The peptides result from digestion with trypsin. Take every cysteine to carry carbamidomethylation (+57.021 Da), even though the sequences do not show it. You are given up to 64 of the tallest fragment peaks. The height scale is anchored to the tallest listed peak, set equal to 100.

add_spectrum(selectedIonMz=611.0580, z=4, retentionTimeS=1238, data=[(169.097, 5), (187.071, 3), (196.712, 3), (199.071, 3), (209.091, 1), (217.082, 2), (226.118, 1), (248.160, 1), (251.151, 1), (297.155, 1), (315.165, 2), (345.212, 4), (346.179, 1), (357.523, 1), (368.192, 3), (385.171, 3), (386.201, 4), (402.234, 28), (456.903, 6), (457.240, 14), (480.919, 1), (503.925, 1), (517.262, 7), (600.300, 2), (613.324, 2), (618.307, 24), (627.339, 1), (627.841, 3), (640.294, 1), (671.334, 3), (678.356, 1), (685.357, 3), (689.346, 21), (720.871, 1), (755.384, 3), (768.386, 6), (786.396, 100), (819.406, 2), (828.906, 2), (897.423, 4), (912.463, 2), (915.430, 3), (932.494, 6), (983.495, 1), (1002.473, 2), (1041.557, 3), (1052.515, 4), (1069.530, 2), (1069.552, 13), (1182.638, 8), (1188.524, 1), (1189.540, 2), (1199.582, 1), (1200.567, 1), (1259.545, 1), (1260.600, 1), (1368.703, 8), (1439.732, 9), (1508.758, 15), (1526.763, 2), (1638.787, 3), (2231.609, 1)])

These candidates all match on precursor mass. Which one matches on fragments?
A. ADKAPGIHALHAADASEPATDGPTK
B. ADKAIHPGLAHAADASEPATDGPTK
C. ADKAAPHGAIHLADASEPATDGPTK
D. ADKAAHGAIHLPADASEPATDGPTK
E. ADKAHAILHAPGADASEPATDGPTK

Best fit: C
Matching b and y ions: 20 for A, 20 for B, 25 for C, 21 for D and 20 for E.

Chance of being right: 99%
Fragment assignments: {"169.097": "int. AP", "187.071": "b2+", "199.071": "int. SE-H2O", "217.082": "int. SE", "248.160": "y2+", "251.151": "int. IH", "297.155": "b3-H2O+", "315.165": "b3+", "345.212": "y3+", "346.179": "b7++", "368.192": "b4-H2O+", "385.171": "int. ASEP", "386.201": "b4+", "402.234": "y4+", "456.903": "b14+++", "457.240": "b5+", "517.262": "y5+", "600.300": "y6-H2O+", "618.307": "y6+", "627.339": "b13++", "671.334": "y7-H2O+", "689.346": "y7+", "755.384": "b16-NH3++", "768.386": "y8-H2O+", "786.396": "y8+", "819.406": "b9+", "897.423": "y9-H2O+", "912.463": "b19++", "915.430": "y9+", "932.494": "b10+", "1002.473": "y10+", "1041.557": "a11+", "1052.515": "b11-NH3+", "1069.552": "b11+", "1182.638": "b12+", "1188.524": "y12+", "1368.703": "b14+", "1439.732": "b15+", "1508.758": "b16-H2O+", "1526.763": "b16+", "1638.787": "b17-NH3+"}